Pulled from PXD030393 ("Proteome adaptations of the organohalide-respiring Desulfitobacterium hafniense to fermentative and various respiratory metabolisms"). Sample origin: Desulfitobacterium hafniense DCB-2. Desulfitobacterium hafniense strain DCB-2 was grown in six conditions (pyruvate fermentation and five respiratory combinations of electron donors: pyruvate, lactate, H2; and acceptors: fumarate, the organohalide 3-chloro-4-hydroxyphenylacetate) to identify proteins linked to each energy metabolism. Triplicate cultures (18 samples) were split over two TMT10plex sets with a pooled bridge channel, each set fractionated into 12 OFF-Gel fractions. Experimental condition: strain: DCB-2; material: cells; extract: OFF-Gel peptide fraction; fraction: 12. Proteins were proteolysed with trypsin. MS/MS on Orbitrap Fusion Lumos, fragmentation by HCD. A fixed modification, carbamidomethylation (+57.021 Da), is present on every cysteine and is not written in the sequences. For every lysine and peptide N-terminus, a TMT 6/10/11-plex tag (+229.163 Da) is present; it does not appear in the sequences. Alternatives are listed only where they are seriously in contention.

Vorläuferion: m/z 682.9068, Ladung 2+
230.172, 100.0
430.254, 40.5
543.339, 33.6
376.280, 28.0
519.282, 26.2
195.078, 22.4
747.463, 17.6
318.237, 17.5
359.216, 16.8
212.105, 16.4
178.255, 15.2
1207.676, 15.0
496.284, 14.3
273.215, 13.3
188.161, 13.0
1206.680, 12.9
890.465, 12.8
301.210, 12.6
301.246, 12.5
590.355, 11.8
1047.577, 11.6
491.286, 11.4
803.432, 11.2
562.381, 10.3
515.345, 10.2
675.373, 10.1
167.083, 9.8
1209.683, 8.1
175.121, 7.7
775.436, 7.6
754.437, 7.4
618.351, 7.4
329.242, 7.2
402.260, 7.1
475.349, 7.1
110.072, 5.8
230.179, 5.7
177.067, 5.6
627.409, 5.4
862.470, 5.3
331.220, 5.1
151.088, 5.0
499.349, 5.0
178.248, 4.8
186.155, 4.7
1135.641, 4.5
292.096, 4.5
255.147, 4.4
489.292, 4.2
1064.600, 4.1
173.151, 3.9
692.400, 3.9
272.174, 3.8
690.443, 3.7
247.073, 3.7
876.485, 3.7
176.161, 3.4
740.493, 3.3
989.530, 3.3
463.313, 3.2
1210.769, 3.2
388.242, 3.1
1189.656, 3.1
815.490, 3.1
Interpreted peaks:
- y1, 376.280
- y2, 475.349
- y3, 562.381
- y4, 690.443
- y5, 747.463
- y7, 1064.600
- b1, 301.210
- b2, 519.282
- b3, 618.351
- b4, 675.373
- b5, 803.432
- b6, 890.465
- b7, 989.530
- y7-NH3, 1047.577
- a1, 273.215
- a2, 491.286
- a3, 590.355
- a5, 775.436
- a6, 862.470
- tag ion, 230.172
Best candidate: AW(diox)VGQSVK - very likely
Calculated mass: 1363.7865 Da
Error: +9.2 ppm
Taxon: Desulfitobacterium hafniense
Precursor neutral mass: 1363.799 Da